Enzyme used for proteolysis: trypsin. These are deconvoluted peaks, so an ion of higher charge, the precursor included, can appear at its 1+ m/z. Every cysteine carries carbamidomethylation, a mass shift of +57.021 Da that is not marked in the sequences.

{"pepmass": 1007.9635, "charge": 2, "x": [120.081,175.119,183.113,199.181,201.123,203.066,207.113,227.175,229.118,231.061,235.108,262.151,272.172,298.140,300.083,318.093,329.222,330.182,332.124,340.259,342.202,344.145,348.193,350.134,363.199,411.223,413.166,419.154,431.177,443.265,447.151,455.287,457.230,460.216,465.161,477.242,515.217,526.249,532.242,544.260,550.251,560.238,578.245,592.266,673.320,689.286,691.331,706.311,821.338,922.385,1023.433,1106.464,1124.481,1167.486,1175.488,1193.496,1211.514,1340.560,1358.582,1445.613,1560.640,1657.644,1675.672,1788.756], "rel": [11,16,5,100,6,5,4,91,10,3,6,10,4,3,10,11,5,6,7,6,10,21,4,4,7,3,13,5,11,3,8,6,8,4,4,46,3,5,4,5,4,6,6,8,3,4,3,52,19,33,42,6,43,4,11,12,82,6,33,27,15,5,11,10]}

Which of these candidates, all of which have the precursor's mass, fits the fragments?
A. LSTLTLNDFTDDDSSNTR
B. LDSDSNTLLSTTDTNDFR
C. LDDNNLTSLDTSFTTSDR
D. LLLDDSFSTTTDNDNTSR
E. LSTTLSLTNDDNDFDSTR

Best fit: D
Matched b and y ions stand at 3 for A, 3 for B, 3 for C, 19 for D and 3 for E.

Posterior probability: 99%
Annotated peaks: a(2) (199.181) | b(2) (227.175) | y(11) (1211.514) | y(6) (706.311) | y(4) (477.242) | y(10) (1124.481) | y(9) (1023.433) | y(12) (1358.582) | y(8) (922.385) | y(13) (1445.613) | internal-LDD (344.145) | y(7) (821.338) | y(1) (175.119) | y(14) (1560.640) | y(11)-H2O (1193.496) | internal-LDDS (431.177) | imm(F) (120.081) | internal-DDS (318.093) | y(15) (1675.672) | internal-LLD (342.202) | y(16) (1788.756) | y(2) (262.151) | internal-LD (229.118) | internal-DDS-H2O (300.083) | y(5) (592.266) | internal-LLDD (457.230) | y(3) (363.199) | internal-DSF-H2O (332.124) | y(10)-H2O (1106.464) | internal-SF (235.108) | y(12)-H2O (1340.560) | b(4) (455.287) | b(3) (340.259) | internal-LD-CO (201.123) | y(15)-H2O (1657.644) | internal-DS (203.066) | internal-SF-CO (207.113) | y(6)-NH3 (689.286) | internal-DSF (350.134) | internal-DDSF (465.161) | y(4)-NH3 (460.216) | internal-DD (231.061)